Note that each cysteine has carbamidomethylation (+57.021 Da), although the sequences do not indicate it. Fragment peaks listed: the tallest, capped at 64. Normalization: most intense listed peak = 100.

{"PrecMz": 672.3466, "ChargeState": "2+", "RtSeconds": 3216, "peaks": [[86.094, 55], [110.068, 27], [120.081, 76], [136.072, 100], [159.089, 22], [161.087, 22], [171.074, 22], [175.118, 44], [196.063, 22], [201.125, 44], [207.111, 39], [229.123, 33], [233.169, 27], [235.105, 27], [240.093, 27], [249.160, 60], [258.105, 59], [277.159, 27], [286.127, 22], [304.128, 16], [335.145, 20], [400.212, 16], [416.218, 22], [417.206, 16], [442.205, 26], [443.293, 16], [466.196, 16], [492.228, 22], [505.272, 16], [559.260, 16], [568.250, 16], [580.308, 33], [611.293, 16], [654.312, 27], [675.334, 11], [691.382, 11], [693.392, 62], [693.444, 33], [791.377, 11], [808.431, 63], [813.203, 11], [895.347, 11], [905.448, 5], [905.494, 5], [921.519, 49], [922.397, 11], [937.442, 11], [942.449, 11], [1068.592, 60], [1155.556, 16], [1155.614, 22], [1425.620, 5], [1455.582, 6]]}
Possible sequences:
#1 TSSFLDIYIER, probability 99%
Formula: C61H94N14O20
Calculated monoisotopic mass: 1342.6769 Da
Precursor error: +1.3 ppm
Matched intensity: 57%
Measured neutral mass: 1342.679 Da
Residues the ladder does not order: T1-S2, Y8-E10
Peak annotations:
imm. F 120.081
y6 808.431
y5 693.392
y8 1068.592
int IY-CO 249.160
b3-H2O 258.105
imm. L/I 86.094
y7 921.519
y1 175.118
int LD-CO 201.125
int SF-CO 207.111
int LD 229.123
y4 580.308
int SF 235.105
int IY 277.159
y9 1155.614
a2 161.087
b2-H2O 171.074
y3-NH3 400.212
int LDIY 505.272
y6-NH3 791.377

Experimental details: Peptides were produced with trypsin as the protease.